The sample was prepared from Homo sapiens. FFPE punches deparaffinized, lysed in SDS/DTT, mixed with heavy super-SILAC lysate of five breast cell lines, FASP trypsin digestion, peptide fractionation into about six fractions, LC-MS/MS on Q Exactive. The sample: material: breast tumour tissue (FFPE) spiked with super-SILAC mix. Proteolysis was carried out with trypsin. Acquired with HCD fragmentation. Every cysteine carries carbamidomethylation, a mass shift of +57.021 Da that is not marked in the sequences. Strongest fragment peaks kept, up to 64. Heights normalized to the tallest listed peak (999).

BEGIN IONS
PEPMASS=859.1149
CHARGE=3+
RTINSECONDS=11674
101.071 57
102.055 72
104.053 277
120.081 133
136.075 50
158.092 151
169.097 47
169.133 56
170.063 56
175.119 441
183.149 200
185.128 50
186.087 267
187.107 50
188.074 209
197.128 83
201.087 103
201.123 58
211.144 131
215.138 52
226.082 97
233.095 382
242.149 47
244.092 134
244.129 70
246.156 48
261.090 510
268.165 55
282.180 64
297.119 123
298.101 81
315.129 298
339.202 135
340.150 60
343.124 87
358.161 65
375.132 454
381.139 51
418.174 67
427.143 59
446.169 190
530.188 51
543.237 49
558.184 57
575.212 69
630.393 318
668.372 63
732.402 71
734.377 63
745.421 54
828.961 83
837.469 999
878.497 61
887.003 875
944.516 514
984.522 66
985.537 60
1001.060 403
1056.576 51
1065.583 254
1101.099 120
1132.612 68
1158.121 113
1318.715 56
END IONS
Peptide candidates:
* MENAELDVPIQSVFTRDLASIAR (confidence 0.99)
Modified residues: none
Elemental formula: C111H183N31O37S
Calculated monoisotopic mass: 2574.3112 Da
Explained peaks: 837.469 [y15 2+], 887.003 [y16 2+], 944.516 [y17 2+], 261.090 [b2], 375.132 [b3], 175.119 [y1], 1001.060 [y18 2+], 233.095 [a2], 630.393 [y6], 315.129 [internal ENA], 104.053 [Imm-M], 186.087 [internal NA], 1065.583 [y19 2+], 183.149 [internal PI-CO], 446.169 [b4], 158.092 [y1-NH3], 339.202 [internal PIQ], 244.092 [internal EN], 120.081 [Imm-F], 211.144 [internal PI], 297.119 [internal ENA-H2O], 1101.099 [y20 2+], 1158.121 [y21 2+], 201.087 [internal AE], 226.082 [internal EN-H2O], 197.128 [internal VP], 828.961 [y15-NH3 2+], 102.055 [Imm-E], 732.402 [y13 2+], 575.212 [b5], 1132.612 [y10-NH3], 418.174 [a4], 358.161 [internal ELD], 668.372 [y12 2+], 878.497 [y16-NH3 2+], 985.537 [y9-NH3], 340.150 [internal ELD-H2O], 201.123 [internal SI], 558.184 [b5-NH3], 101.071 [Imm-Q], 169.133 [internal VP-CO], 1318.715 [y12-NH3], 745.421 [y7], 1056.576 [y19-H2O 2+], 185.128 [internal LA], 187.107 [internal SV], 246.156 [y2], 242.149 [internal IQ], 169.097 [internal SV-H2O]